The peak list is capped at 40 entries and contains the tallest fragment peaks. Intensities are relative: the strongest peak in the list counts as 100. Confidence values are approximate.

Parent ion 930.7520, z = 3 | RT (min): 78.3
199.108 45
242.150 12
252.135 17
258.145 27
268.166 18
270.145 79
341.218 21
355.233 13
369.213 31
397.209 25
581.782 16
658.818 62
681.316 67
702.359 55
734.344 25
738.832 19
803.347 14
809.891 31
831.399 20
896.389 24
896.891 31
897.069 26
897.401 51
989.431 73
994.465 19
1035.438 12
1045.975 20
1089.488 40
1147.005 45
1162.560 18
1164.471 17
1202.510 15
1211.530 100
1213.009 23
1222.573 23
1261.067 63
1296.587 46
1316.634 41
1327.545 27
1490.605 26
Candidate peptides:
1. TPAVEDSIWWEN(deam)NRPMEPEAFDR (confidence 95%)
Theoretical neutral mass: 2789.2391 Da | Backbone bonds with an ion: 13 of 22 | Measured neutral mass: 2789.234 Da
Peak identities:
199.108 45 b2
242.150 12 a3
252.135 17 b3-18
258.145 27 ?
268.166 18 int. PAV
270.145 79 b3
341.218 21 a4
355.233 13 ?
369.213 31 b4
397.209 25 int. PAVE
581.782 16 ?
658.818 62 ?
681.316 67 y11(2+)
702.359 55 ?
734.344 25 y6
738.832 19 y12(2+)
803.347 14 y13(2+)
809.891 31 ?
831.399 20 ?
896.389 24 y14(2+)
896.891 31 y14(2+) isotope
897.069 26 y22(3+)
897.401 51 y22(3+) isotope
989.431 73 y15(2+)
994.465 19 ?
1035.438 12 ?
1045.975 20 y16(2+)
1089.488 40 y17(2+)
1147.005 45 y18(2+)
1162.560 18 ?
1164.471 17 ?
1202.510 15 y19-18(2+)
1211.530 100 y19(2+)
1213.009 23 ?
1222.573 23 ?
1261.067 63 y20(2+)
1296.587 46 y21(2+)
1316.634 41 ?
1327.545 27 ?
1490.605 26 ?

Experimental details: This sample is of Paracoccus denitrificans SD1 origin. Conditions of this sample: material: cells. Digested with trypsin. The peptide ions were fragmented by HCD; the mass spectrometer was Orbitrap Exploris 480.